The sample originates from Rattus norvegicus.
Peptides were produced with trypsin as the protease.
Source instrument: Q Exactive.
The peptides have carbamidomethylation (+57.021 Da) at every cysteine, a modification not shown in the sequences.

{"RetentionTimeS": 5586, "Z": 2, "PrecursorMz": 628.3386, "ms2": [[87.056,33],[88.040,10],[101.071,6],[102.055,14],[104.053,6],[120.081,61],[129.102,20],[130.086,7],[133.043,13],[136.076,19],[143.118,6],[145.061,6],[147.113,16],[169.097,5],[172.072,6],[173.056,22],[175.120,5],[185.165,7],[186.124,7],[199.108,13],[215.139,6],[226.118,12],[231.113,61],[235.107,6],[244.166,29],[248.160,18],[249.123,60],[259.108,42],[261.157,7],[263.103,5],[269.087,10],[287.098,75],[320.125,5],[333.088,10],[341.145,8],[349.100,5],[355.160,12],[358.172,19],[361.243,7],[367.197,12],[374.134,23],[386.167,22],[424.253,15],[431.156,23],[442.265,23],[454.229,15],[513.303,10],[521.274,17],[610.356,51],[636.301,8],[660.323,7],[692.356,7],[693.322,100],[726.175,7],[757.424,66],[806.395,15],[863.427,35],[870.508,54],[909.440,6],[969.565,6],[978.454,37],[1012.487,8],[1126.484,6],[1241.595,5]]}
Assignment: DGNVIFPAPTPK
How sure: 99%
Chemical formula: C58H90N14O17 | Precursor mass error: +1.4 ppm | Source protein: proton-translocating NAD(P)(+) transhydrogenase (Nnt, A0A8I6A0P0) | Protein positions: 486-497 | Organism: Rattus norvegicus | Order not shown by the fragments: D1-G2, P9-T10
Explained peaks: 147.113 y1 | 244.166 y2 | 442.265 y4 | 513.303 y5 | 610.356 y6 | 757.424 y7 | 870.508 y8 | 173.056 b2 | 287.098 b3 | 386.167 b4 | 129.102 y1-H2O | 130.086 y1-NH3 | 424.253 y4-H2O | 269.087 b3-H2O | 88.040 a1 | 145.061 a2 | 358.172 a4 | 169.097 int PA | 172.072 int GN | 199.108 int PT | 367.197 int PAPT | 87.056 imm(N) | 120.081 imm(F)